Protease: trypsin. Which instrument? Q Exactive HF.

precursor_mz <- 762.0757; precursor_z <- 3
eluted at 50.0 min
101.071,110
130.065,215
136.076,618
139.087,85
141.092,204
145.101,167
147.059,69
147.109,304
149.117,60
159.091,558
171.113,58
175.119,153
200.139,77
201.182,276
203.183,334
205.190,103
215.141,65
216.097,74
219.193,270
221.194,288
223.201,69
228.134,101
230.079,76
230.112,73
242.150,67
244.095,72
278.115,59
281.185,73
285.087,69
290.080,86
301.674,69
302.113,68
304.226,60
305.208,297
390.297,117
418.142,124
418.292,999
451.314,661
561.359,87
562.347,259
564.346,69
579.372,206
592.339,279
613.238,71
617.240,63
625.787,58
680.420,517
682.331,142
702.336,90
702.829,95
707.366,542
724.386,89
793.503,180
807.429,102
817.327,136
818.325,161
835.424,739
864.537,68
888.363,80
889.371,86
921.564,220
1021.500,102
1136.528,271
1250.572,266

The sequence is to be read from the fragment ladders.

The precursor sits at m/z 762.0757 with charge 3+, so the neutral mass is 2283.205 Da.

From the C-terminus, the y series, with water plus one proton (19.018) as its origin:
y1 451.314: +432.296 = K(+304.21)
y2 579.372: +128.058 = Q
y3 680.420: +101.048 = T
y4 793.503: +113.083 = L/I
y5 864.537: +71.034 = A
y6 921.564: +57.027 = G
Final y -> MH+: 1362.65 = a stretch that the mass alone does not identify

b series, N-terminal residue first, counted from a proton (1.007):
b1 418.292: +417.285 = L/I with the terminal +304.21
b ion 592.339: +174.047 = a mass that would fit S + S
b ion 707.366: +115.027 = D
b ion 835.424: +128.058 = Q
b ion 1021.500: +186.076 = W
b ion 1136.528: +115.028 = D
b ion 1250.572: +114.044 = N

b 1250.572 plus y 921.564 differs from the neutral mass plus two protons by 113.08 = L/I

Combined: [+304.2054]-L<gap 174.047>DQWDNLGALTQK[+304.2054]. These steps give only the mass of each gap. Each L may be isoleucine.

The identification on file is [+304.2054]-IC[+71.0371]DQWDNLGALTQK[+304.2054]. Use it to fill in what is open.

Gap 174.047 -> C[+71.0371] (174.046)
The whole peptide comes to 2283.214 Da, against 2283.205 measured.

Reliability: high
Ions assigned: 101.07 (Imm-Q), 159.09 (Imm-W), 171.11 (int. LG), 200.14 (int. NL-CO), 228.13 (int. NL), 230.11 (int. TQ), 242.15 (int. LGA), 290.08 (int. C[+71.0371]D), 302.11 (int. WD), 305.21 (intact tag), 390.30 (a1), 418.29 (b1), 451.31 (y1), 561.36 (y2-H2O), 562.35 (y2-NH3), 564.35 (a2), 579.37 (y2), 592.34 (b2), 680.42 (y3), 707.37 (b3), 793.50 (y4), 807.43 (a4), 835.42 (b4), 864.54 (y5), 921.56 (y6), 1021.50 (b5), 1136.53 (b6), 1250.57 (b7)